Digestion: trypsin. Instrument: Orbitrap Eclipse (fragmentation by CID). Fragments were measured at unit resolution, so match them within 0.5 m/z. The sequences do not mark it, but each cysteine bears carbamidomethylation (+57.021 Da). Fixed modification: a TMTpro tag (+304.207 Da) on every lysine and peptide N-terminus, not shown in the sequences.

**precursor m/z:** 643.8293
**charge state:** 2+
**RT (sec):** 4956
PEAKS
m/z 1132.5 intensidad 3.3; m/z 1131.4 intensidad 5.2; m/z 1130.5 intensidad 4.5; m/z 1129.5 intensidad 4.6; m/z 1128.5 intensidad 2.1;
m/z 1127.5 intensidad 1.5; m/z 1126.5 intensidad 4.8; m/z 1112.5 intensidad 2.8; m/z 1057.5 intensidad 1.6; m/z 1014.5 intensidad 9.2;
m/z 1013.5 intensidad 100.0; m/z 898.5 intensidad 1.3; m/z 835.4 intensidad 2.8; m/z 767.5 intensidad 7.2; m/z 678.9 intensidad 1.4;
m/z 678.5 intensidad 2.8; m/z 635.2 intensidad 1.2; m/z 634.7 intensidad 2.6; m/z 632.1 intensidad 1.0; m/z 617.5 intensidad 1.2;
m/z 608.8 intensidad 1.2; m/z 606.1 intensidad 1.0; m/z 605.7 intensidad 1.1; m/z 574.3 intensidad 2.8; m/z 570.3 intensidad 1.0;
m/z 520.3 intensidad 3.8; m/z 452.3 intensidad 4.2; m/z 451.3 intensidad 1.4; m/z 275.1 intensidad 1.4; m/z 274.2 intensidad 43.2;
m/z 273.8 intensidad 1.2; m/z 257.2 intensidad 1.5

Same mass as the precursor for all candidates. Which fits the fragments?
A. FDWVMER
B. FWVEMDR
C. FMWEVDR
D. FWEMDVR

Choice D (FWEMDVR).

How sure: 99%
Peak annotations: 274.2 -> y2 +VR; 520.3 -> y4 +MD; 835.4 -> y6 +WE; 452.3 -> b1 +F; 767.5 -> b3 +WE; 898.5 -> b4 +M; 1013.5 -> b5 +D; 1112.5 -> b6 +V; 1014.5 -> b5 iso1